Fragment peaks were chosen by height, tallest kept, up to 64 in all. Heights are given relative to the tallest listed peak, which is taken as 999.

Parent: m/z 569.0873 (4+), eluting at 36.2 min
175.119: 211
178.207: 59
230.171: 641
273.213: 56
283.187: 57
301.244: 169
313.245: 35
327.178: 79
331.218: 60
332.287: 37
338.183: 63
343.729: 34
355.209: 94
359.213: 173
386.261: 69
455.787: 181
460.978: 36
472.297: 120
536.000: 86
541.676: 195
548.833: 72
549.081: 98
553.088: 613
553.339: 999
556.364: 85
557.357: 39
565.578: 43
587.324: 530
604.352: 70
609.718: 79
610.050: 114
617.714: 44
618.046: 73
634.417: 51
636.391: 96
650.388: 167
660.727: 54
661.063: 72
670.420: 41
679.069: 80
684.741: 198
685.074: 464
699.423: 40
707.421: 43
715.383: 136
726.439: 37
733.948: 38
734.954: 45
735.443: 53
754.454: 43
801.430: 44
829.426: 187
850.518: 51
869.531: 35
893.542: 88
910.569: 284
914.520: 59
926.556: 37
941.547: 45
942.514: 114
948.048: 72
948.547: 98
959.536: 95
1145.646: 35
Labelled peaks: [(175.12, "y1 +R"), (359.21, "b1 +(tmt)-E"), (472.30, "b2 +L"), (587.32, "b3 +D"), (715.38, "b4 +Q"), (829.43, "b5 +N"), (942.51, "b6 +L"), (650.39, "b7^2 +K(tmt)"), (355.21, "y3-CH4SO"), (910.57, "y6-CH4SO"), (331.22, "a1"), (801.43, "a5"), (914.52, "a6"), (553.09, "prec-CH4SO^4"), (556.36, "internal K(tmt)PT"), (230.17, "cleaved tag"), (553.34, "prec-CH4SO^4 isotope")]
Candidate sequences:
- (tmt)-ELDQNLK(tmt)PTK(tmt)PM(ox)R (95%)
Molecular formula: C91[13C]12H176N23[15N]3O28S | Matched intensity: 55% | Cleavages seen: 8 of 12 | Cleavage: one end was not made by the enzyme

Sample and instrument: Sample: Mus musculus. Sample details: run type: fraction series; material: tibialis anterior muscle. The digesting enzyme was trypsin. The peptide ions were fragmented by HCD; the mass spectrometer was LTQ Orbitrap Elite.